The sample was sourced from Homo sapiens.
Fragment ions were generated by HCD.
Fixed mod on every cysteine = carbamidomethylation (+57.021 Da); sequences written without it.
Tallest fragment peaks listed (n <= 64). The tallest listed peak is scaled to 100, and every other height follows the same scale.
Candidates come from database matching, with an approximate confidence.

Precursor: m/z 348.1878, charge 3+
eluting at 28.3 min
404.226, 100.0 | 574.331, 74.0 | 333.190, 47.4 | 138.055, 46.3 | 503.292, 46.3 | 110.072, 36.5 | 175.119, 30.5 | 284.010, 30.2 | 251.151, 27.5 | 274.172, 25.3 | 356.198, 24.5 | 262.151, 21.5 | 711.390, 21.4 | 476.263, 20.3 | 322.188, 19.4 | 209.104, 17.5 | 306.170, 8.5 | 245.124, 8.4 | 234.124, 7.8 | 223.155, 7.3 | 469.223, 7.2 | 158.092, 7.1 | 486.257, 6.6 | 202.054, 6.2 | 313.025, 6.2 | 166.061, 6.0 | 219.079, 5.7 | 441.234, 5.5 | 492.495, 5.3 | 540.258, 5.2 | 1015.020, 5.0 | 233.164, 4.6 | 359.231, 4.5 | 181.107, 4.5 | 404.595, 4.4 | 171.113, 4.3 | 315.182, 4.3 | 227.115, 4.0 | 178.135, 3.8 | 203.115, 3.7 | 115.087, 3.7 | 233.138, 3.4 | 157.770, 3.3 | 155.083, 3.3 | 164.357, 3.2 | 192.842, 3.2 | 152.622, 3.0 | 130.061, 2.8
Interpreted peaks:
- 175.119: y1
- 262.151: y2
- 333.190: y3
- 404.226: y4
- 503.292: y5
- 574.331: y6
- 711.390: y7
- 356.198: y7^2
- 486.257: y9^2
- 219.079: b2
- 469.223: b4
- 540.258: b5
- 158.092: y1-17
- 245.124: y2-17
- 155.083: b2-64
- 476.263: b5-64
- 171.113: int. AV
- 181.107: int. HA-28
- 209.104: int. HA
- 223.155: int. LH-28
- 251.151: int. LH
- 322.188: int. LHA
- 110.072: Imm-H
Best hit: AM(ox)LHAVAASR
Est. probability: 99%
Runners-up: n/a
PTMs: oxidation on M2 | Theoretical neutral mass: 1041.5389 Da | Error: +2.5 ppm | Backbone bonds with an ion: 9 of 9 | From protein: Coiled-coil domain-containing protein 97 (CCDC97, Q96F63) | Protein positions: 65-74